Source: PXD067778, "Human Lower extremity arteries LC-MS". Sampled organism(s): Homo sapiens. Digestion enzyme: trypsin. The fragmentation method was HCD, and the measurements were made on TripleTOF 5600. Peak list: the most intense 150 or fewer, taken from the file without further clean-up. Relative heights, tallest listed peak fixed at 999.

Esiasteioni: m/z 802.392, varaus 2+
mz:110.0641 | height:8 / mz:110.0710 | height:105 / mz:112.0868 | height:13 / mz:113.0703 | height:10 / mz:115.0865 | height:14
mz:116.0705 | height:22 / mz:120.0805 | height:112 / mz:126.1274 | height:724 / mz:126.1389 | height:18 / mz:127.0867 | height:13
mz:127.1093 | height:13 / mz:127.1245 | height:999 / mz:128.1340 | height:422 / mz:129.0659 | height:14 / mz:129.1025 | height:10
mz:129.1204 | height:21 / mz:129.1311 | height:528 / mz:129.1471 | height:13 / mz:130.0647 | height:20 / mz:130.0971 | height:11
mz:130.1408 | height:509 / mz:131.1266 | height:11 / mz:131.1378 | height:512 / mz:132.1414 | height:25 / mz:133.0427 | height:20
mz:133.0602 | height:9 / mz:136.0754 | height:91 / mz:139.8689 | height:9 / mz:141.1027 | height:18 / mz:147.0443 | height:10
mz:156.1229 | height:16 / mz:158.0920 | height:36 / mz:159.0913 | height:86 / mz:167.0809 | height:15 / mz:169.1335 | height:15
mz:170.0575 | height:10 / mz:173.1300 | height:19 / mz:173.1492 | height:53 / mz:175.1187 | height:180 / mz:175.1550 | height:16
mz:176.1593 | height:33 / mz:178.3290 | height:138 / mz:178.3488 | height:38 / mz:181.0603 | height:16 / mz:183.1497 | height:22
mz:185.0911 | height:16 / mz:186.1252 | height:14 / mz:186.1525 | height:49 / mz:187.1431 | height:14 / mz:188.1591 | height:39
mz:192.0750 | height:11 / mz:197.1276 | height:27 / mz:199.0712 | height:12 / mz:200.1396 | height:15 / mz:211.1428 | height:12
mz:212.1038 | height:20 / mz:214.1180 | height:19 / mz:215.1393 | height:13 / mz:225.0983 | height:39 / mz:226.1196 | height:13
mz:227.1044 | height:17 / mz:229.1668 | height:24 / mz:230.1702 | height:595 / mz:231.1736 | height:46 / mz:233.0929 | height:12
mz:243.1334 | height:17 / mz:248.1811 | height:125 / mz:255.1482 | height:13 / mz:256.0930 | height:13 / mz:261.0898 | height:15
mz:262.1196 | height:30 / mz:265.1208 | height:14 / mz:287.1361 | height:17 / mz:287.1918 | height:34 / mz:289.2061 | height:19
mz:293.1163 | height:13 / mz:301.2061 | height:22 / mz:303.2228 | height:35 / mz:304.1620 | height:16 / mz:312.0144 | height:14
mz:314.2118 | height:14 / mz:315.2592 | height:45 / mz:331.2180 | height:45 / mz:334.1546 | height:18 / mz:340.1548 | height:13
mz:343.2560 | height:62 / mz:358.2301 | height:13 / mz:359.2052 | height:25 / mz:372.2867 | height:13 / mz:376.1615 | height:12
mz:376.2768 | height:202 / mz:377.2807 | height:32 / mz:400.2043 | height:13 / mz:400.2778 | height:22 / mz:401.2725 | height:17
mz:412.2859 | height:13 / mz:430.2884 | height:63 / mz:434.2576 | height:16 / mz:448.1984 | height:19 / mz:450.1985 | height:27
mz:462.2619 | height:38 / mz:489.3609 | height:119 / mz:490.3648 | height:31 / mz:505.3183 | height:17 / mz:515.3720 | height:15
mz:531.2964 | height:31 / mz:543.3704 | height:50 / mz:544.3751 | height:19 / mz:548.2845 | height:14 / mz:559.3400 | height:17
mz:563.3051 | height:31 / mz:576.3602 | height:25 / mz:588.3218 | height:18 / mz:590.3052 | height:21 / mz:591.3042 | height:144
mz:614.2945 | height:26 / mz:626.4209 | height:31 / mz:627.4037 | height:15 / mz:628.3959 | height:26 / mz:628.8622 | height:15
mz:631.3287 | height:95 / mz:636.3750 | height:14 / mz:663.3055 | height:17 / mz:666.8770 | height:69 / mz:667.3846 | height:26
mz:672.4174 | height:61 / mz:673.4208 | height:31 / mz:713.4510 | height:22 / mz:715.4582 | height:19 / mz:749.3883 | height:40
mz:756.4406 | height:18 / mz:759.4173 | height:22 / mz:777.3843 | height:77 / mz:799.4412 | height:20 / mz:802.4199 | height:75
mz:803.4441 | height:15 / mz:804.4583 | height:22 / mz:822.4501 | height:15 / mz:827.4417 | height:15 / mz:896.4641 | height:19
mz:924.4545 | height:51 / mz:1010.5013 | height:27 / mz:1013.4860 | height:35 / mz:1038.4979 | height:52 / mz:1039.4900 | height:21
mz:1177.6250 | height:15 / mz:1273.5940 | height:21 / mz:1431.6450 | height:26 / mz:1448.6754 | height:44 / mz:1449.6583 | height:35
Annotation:
* 175.1187 = y1 +R
* 304.1620 = y2 +E
* 1013.4860 = y7
* 1273.5940 = y9 +ME
* 331.2180 = b1 +[TMT6plex]-T
* 462.2619 = b2 +M
* 591.3042 = b3 +E
* 777.3843 = b4 +W
* 924.4545 = b5 +F
* 1038.4979 = b6 +N
* 158.0920 = y1-NH3
* 287.1361 = y2-NH3
* 450.1985 = y3-NH3
* 548.2845 = y4-H2O
* 663.3055 = y5-NH3
* 303.2228 = a1
* 563.3051 = a3
* 749.3883 = a4
* 896.4641 = a5
* 1010.5013 = a6
* 448.1984 = WFN internal
* 112.0868 = Imm-R-NH3
* 120.0805 = Imm-F
* 136.0754 = Imm-Y
* 159.0913 = Imm-W
* 230.1702 = cleaved tag
* 126.1274 = tag reporter
* 127.1245 = tag reporter
* 128.1340 = tag reporter
* 129.1311 = tag reporter
* 130.1408 = tag reporter
* 131.1378 = tag reporter
* 132.1414 = tag reporter isotope
* 231.1736 = cleaved tag isotope
Interpretation: [TMT6plex]-TMEWFNVYER
How sure: 0.99
Modified residues: a TMT 6/10/11-plex tag on the N-terminus | Theoretical neutral mass: 1602.7704 Da | Source protein: Myosin-binding protein C, fast-type (MYBPC2, Q14324) | Residues: 976-985 | Measured neutral mass: 1602.769 Da | Order not shown by the fragments: V7-Y8